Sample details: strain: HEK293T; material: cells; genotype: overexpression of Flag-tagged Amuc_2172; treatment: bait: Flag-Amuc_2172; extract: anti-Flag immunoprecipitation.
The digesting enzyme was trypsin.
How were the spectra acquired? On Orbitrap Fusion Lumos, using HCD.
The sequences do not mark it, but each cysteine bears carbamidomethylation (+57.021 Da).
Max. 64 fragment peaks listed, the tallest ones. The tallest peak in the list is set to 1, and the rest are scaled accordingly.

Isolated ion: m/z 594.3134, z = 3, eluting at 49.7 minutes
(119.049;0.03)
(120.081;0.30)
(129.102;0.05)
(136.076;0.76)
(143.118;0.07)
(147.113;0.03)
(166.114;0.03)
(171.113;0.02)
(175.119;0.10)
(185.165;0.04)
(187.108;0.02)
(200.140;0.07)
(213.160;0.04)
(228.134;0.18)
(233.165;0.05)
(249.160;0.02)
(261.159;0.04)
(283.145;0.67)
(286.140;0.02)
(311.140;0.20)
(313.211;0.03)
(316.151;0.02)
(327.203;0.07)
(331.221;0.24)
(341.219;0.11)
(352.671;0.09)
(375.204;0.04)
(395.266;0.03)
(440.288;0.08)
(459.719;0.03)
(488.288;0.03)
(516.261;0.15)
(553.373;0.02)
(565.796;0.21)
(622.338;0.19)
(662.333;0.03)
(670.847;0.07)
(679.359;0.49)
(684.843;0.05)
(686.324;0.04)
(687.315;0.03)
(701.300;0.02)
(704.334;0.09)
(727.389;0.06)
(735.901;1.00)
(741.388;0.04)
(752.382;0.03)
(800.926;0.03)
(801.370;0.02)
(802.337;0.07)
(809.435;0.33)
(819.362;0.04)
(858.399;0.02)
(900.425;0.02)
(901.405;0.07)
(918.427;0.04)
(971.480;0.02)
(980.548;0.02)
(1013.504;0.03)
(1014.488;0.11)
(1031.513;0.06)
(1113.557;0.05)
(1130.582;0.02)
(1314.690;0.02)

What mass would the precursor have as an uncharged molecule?
With 1.00728 as the proton mass, (m/z − 1.00728) × 3 = 1779.918 Da.

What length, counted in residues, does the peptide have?
Number of residues: 14.

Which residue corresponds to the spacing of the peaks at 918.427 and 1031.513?
Difference 113.086, in line with leucine or isoleucine (L/I) (residue mass 113.084).

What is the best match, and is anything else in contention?
1. YFLNLVLVDEEDRR (99%)

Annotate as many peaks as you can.
- 120.081: F immonium
- 136.076: Y immonium
- 166.114: y2++
- 175.119: y1
- 185.165: internal-LV-CO
- 200.140: internal-LN-CO
- 213.160: internal-LV
- 228.134: internal-LN
- 233.165: internal-FL-CO
- 261.159: internal-FL
- 283.145: a2
- 311.140: b2
- 313.211: y2-H2O
- 327.203: internal-NLV
- 331.221: y2
- 341.219: internal-LNL
- 352.671: y5++
- 375.204: internal-FLN
- 440.288: internal-LNLV
- 459.719: y7++
- 488.288: internal-FLNL
- 516.261: y8++
- 565.796: y9++
- 622.338: y10++
- 670.847: y11-NH3++
- 679.359: y11++
- 686.324: y5-H2O
- 704.334: y5
- 727.389: y12-NH3++
- 735.901: y12++
- 800.926: y13-NH3++
- 802.337: y6-NH3
- 809.435: y13++
- 819.362: y6
- 900.425: y7-H2O
- 901.405: y7-NH3
- 918.427: y7
- 1013.504: y8-H2O
- 1014.488: y8-NH3
- 1031.513: y8
- 1113.557: y9-NH3
- 1130.582: y9

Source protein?
Vacuolar protein sorting-associated protein 26A (VPS26A, O75436), residues 272 to 285.

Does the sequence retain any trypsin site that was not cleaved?
1 altogether: after R13.

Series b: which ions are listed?
b2.

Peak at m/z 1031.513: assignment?
m/z 1031.513 is identified as y8, representing the last 8 residues (LVDEEDRR), charge 1+.